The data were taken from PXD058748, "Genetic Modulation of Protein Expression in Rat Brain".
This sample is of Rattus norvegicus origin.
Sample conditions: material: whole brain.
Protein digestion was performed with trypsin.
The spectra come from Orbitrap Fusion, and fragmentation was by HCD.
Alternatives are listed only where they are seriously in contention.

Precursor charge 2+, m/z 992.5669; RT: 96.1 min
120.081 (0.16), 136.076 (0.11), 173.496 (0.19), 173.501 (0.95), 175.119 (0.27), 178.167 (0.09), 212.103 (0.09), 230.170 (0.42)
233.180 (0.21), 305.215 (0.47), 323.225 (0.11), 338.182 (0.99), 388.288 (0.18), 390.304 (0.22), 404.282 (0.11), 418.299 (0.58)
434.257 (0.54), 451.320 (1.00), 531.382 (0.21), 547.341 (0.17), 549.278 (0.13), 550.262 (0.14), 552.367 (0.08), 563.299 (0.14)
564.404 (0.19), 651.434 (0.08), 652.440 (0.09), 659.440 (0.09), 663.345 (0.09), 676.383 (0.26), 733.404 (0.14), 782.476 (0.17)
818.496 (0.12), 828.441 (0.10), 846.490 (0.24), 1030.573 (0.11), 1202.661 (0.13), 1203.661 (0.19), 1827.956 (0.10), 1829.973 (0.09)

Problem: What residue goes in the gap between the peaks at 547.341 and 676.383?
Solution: Delta = 129.042; match: glutamate (E) (residue mass 129.043).

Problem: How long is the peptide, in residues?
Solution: It contains 12 residues.

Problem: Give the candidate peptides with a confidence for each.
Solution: (+304.21)-ELEGLLQDMSIK(+304.21)
How sure: near certain, 99%
Lower-ranked matches: none close

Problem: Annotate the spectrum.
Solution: 305.215 intact tag | 434.257 b1 | 451.320 y1 | 547.341 b2 | 564.404 y2 | 651.434 y3 | 676.383 b3 | 733.404 b4 | 782.476 y4 | 818.496 a5 | 846.490 b5 | 1202.661 b8 | 1203.661 b8 isotope

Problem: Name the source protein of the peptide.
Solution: MIA SH3 domain ER export factor 3 (Mia3, A0ABK0LMS4), residues 935 to 946.

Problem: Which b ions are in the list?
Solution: b1, b2, b3, b4, b5 and b8.

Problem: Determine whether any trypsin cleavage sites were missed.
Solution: No missed sites.

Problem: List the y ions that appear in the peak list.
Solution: y1, y2, y3 and y4.